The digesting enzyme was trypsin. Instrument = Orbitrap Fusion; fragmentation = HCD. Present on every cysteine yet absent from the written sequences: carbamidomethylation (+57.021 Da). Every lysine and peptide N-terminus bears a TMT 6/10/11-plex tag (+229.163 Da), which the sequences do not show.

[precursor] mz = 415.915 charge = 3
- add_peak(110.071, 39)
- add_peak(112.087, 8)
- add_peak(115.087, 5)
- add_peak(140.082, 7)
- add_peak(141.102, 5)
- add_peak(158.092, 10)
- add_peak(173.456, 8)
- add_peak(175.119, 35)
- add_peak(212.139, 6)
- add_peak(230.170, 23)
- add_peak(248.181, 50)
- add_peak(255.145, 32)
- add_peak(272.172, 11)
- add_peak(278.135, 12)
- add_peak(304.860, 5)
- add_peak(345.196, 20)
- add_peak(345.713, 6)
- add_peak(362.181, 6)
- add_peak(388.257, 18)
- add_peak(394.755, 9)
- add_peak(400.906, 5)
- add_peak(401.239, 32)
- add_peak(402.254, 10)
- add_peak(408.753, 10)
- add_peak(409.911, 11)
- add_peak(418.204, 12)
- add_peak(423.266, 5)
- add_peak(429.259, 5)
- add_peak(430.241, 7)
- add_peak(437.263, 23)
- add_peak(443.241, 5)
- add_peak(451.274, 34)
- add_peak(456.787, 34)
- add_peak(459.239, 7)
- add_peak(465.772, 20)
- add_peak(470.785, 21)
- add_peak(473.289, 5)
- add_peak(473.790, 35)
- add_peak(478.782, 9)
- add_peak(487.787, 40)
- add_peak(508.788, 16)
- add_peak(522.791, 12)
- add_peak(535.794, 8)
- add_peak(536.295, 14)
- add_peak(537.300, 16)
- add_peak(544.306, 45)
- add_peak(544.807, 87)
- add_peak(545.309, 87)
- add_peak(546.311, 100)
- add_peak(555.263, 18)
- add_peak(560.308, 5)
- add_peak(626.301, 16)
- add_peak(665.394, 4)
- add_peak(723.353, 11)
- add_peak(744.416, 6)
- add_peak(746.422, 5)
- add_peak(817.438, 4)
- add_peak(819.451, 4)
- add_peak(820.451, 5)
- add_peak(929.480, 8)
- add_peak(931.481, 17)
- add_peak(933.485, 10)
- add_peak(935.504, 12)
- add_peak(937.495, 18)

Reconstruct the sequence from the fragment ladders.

With a charge of 3+, the precursor at m/z 415.915 amounts to 1244.723 Da as a neutral molecule.

From the C-terminus, the y series, with water plus one proton (19.018) as its origin:
y1 175.119: +156.101 = R
y2 272.172: +97.053 = P
y4 430.241: +158.069 = a gap that could be A + S, or G + T
What remains between the final y ion and the whole peptide (MH+)? 815.49 = a gap (residues unknown)

From the N-terminus, the b series, with one proton (1.007) as its origin:
b1 345.196: +344.189 = D with the terminal +229.16
b2 459.239: +114.043 = N

Across the two ladders, b 459.239 to the complement of y 430.241: 357.26 = K(+229.16)

Putting the steps together: DNK[158.069 Da]PR. This is not a full sequence.

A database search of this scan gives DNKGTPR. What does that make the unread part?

- GT: calculated 158.069, observed 158.069
Total: 1244.724 Da calculated, 1244.723 Da from the precursor.

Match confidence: 99%
Marked peaks: 112.087 [imm R-NH3], 158.092 [y1-NH3], 175.119 [y1], 230.170 [whole tag], 255.145 [y2-NH3], 272.172 [y2], 345.196 [b1], 408.753 [b3(2+)], 409.911 [p-H2O(3+)], 430.241 [y4], 437.263 [b4(2+)], 451.274 [y6(2+)], 459.239 [b2], 478.782 [b5-H2O(2+)], 487.787 [b5(2+)]